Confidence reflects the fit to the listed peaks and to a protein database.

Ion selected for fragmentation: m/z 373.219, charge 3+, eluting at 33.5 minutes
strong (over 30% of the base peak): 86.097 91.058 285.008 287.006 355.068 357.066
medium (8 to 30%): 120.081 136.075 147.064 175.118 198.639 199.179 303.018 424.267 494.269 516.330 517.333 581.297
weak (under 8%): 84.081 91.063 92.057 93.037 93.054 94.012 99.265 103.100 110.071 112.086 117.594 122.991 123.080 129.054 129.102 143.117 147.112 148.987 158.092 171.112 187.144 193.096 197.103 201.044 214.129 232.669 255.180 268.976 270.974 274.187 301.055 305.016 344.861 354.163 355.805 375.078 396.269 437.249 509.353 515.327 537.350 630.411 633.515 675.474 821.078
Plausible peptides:
1. GRPLLSGYVR, 99%
Share of listed intensity explained: 26%; Backbone bonds with an ion: 7 of 9; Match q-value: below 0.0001; Measured neutral mass: 1116.635 Da; Order not shown by the fragments: G1-R2, P3-L4
Assigned peaks: {"86.097": "imm(L/I)", "112.086": "imm(R-NH3)", "136.075": "imm(Y)", "158.092": "y1-NH3", "175.118": "y1", "197.103": "b2-NH3", "214.129": "b2", "274.187": "y2", "396.269": "a4", "424.267": "b4", "437.249": "y3", "494.269": "y4", "509.353": "a5", "537.350": "b5", "581.297": "y5"}

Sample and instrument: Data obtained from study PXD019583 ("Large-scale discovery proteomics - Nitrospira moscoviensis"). The sample originates from Nitrospira moscoviensis. Sample conditions: run type: fraction series; strain: M-1; genome: NZ_CP011801.1; material: cells; medium: NOB mineral salts medium with nitrite; setting: membrane bioreactor, steady state; extract: soluble protein fraction, high pH reversed-phase fractionated; fraction: high pH fraction 6. Proteins were subjected to digestion with trypsin. Measurements were performed with Q Exactive as the instrument.